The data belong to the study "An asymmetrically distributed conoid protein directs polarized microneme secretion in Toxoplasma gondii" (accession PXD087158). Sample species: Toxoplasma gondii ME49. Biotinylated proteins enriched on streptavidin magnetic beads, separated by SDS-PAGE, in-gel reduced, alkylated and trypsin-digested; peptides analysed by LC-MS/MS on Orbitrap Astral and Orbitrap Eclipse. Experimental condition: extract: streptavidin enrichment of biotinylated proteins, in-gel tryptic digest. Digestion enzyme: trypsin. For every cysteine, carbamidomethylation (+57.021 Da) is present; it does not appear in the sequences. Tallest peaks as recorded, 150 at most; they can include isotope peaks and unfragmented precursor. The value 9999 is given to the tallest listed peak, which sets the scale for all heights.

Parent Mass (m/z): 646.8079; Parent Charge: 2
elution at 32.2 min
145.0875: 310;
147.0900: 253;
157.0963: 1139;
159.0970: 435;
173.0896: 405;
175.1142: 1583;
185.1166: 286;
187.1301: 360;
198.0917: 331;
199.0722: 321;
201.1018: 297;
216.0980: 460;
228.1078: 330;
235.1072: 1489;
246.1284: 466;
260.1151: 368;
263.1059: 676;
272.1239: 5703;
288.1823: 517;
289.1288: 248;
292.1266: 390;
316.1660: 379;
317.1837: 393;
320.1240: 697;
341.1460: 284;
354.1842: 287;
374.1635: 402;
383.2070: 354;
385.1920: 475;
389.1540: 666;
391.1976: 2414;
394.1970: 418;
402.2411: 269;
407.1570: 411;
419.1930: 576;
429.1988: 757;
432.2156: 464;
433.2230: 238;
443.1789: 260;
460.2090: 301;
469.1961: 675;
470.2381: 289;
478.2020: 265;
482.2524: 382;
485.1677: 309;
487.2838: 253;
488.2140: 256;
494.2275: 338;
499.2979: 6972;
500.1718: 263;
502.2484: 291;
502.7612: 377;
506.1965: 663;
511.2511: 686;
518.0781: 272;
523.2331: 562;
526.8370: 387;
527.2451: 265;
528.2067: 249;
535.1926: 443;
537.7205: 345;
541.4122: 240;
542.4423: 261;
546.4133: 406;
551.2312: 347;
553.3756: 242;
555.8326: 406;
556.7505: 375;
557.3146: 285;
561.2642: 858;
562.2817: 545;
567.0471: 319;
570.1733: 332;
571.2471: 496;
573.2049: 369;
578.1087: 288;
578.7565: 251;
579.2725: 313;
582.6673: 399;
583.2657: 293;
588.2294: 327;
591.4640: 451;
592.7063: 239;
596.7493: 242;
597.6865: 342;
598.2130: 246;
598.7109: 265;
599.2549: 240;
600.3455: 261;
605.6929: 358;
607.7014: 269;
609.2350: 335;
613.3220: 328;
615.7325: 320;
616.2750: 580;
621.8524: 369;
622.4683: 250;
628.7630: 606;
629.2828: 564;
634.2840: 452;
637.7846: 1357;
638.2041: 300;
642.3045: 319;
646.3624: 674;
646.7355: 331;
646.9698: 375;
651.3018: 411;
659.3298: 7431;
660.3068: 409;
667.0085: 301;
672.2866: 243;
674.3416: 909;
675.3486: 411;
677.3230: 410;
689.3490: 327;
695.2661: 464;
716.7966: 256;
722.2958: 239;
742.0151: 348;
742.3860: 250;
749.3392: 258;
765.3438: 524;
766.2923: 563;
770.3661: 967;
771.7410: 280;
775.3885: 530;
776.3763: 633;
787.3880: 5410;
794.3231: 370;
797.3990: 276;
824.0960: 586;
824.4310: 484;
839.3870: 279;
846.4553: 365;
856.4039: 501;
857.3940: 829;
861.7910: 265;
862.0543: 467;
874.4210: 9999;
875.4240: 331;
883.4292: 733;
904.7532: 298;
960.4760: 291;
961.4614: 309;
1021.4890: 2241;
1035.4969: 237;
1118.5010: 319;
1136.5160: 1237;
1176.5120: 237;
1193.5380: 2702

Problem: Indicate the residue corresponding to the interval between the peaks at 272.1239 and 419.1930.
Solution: Between the peaks lies a gap of 147.0691, matching phenylalanine (F), for which the residue mass is 147.0684.

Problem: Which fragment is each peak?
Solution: b2 (157.0963), internal SQ (216.0980), internal FS (235.1072), b3 (272.1239), internal GDF (320.1240), a4 (391.1976), y6++ (394.1970), internal GDFS (407.1570), b4 (419.1930), y7-NH3++ (429.1988), b5-H2O (488.2140), y4 (499.2979), y8-H2O++ (502.2484), y8++ (511.2511), b6-H2O (616.2750), b6 (634.2840), y5-NH3 (642.3045), y5 (659.3298), y6-NH3 (770.3661), y6 (787.3880), y7-H2O (856.4039), y7-NH3 (857.3940), y7 (874.4210), y7 iso1 (875.4240), y8 (1021.4890), b10 (1118.5010), y9 (1136.5160), y10-NH3 (1176.5120), y10 (1193.5380)

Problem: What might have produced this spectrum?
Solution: VGDFSQCPNLR 0.99